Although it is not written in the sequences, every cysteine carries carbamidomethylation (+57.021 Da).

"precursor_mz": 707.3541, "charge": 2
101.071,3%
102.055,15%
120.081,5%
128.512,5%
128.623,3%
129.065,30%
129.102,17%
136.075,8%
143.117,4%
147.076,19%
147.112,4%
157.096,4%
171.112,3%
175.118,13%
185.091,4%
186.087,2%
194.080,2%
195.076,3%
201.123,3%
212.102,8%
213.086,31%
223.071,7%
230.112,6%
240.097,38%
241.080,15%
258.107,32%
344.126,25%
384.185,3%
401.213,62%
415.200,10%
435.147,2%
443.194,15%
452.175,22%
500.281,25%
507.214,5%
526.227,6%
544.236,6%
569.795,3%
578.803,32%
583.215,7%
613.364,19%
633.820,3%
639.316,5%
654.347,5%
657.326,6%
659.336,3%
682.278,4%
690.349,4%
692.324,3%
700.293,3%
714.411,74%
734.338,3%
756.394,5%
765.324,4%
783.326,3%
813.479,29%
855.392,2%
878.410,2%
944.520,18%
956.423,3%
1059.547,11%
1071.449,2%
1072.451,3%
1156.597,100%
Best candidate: EQPDMVTLVPER 99%
Mods: none; Monoisotopic mass: 1412.6970 Da; Precursor mass error: -2.3 ppm; Bond coverage: 9 of 11; Precursor neutral mass: 1412.694 Da; Order not fixed by the main ion series: E1-Q2, P10-E11
Fragment assignments: 175.118: y1+, 401.213: y3+, 500.281: y4+, 613.364: y5+, 714.411: y6+, 813.479: y7+, 944.520: y8+, 1059.547: y9+, 1156.597: y10+, 578.803: y10++, 258.107: b2+, 700.293: b6+, 384.185: y3-NH3+, 569.795: y10-H2O++, 240.097: b2-H2O+, 241.080: b2-NH3+, 452.175: b4-H2O+, 583.215: b5-H2O+, 682.278: b6-H2O+, 783.326: b7-H2O+, 102.055: a1+, 230.112: a2+, 185.091: int(PD-CO), 201.123: int(VT), 213.086: int(PD), 344.126: int(PDM), 443.194: int(PDMV), 657.326: int(PDMVTL), 101.071: imm(Q)

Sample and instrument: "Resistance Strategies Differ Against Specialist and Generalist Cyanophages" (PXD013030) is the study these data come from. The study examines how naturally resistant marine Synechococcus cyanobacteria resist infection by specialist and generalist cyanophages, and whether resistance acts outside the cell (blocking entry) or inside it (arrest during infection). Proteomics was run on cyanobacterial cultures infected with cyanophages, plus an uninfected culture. Recorded for this sample: organism: Synechococcus; treatment: cyanophage infection. The digest was prepared with trypsin. Acquisition details: instrument Q Exactive, fragmentation HCD.